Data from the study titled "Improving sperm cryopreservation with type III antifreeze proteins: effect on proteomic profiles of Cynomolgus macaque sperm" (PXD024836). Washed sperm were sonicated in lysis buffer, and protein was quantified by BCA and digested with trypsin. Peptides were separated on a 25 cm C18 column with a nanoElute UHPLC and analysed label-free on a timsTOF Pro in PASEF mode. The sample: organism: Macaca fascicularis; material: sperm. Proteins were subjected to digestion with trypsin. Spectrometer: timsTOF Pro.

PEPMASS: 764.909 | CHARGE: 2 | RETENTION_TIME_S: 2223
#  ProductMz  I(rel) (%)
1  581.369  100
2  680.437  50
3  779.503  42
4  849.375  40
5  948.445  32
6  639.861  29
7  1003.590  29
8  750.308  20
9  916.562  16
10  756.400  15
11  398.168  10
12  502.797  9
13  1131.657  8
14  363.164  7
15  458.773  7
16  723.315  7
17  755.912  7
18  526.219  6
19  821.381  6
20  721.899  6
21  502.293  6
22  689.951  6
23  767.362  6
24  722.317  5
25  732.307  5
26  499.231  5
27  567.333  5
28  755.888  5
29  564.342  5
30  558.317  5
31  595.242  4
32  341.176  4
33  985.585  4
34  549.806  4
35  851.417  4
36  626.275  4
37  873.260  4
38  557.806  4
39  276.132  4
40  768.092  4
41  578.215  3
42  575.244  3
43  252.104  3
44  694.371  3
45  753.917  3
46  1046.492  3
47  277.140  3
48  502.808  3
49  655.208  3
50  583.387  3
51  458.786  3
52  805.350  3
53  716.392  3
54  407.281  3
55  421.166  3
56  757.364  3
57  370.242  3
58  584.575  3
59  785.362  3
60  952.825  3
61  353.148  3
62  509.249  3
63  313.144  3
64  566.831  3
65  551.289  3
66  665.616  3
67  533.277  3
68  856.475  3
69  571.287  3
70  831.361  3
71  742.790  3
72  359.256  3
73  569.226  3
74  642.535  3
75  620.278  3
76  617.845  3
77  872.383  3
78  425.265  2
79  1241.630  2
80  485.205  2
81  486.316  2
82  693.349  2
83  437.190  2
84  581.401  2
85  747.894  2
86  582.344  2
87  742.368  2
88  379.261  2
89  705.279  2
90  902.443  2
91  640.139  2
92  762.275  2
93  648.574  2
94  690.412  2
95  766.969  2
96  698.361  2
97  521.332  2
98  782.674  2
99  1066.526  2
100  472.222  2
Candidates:
  SYFQSHVVPPVLR	confident, 99%
Intensity explained: 67%; Backbone bonds with an ion: 8 of 12; Residues whose order the peaks leave open: S1-Y2, P9-V11, L12-R13
Fragment assignments: {"y5": 581.369, "y6": 680.437, "y7": 779.503, "y8": 916.562, "y8(2+)": 458.786, "y9": 1003.590, "y9(2+)": 502.293, "y10": 1131.657, "y11(2+)": 639.861, "b3": 398.168, "b4": 526.219, "b6": 750.308, "b7": 849.375, "b8": 948.445, "b11": 1241.630, "y3-NH3": 370.242, "y5-NH3": 564.342, "y9-H2O": 985.585, "y10-NH3(2+)": 557.806, "b5-H2O": 595.242, "b6-H2O": 732.307, "b7-H2O": 831.361, "a6": 722.317, "a7": 821.381, "p-H2O(2+)": 755.912, "p-NH3(2+)": 756.400, "int. FQ": 276.132, "int. FQS": 363.164}